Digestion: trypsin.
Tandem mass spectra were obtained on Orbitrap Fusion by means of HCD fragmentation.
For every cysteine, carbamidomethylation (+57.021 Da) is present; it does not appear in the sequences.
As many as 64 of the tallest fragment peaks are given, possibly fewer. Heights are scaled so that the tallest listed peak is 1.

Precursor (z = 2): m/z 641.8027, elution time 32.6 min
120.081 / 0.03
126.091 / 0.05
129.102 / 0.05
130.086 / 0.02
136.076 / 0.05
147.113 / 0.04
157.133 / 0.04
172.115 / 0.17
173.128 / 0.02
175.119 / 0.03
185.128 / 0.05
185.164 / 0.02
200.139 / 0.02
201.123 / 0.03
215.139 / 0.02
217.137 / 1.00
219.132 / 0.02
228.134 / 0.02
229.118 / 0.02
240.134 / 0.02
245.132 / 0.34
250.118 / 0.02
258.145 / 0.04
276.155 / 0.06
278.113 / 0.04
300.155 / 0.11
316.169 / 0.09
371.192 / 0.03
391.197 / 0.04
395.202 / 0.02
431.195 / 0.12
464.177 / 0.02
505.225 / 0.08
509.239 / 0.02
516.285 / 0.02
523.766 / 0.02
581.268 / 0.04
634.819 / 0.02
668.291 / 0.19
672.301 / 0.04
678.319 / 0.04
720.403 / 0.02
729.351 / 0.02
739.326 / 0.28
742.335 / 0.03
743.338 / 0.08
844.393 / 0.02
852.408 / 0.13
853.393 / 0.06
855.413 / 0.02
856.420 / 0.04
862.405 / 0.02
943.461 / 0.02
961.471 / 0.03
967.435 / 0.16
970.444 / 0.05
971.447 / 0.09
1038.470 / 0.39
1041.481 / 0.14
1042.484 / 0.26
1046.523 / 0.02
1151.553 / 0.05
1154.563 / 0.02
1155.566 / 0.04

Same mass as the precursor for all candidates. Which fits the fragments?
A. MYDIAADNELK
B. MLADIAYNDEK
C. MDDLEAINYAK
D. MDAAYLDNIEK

Best fit: B
The matched b and y ions number 2 for A, 12 for B, 2 for C and 3 for D.

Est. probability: 0.99
What each peak is: 129.102 (y1-H2O); 130.086 (y1-NH3); 136.076 (immonium Y); 147.113 (y1); 157.133 (int(LA-CO)); 185.128 (int(LA)); 201.123 (int(DI-CO)); 217.137 (a2); 229.118 (int(DI)); 245.132 (b2); 250.118 (int(YN-CO)); 258.145 (y2-H2O); 276.155 (y2); 278.113 (int(YN)); 300.155 (int(LAD)); 316.169 (b3); 371.192 (int(ADIA)); 431.195 (b4); 464.177 (int(AYND)); 505.225 (y4); 668.291 (y5); 739.326 (y6); 852.408 (y7); 967.435 (y8); 1038.470 (y9); 1151.553 (y10)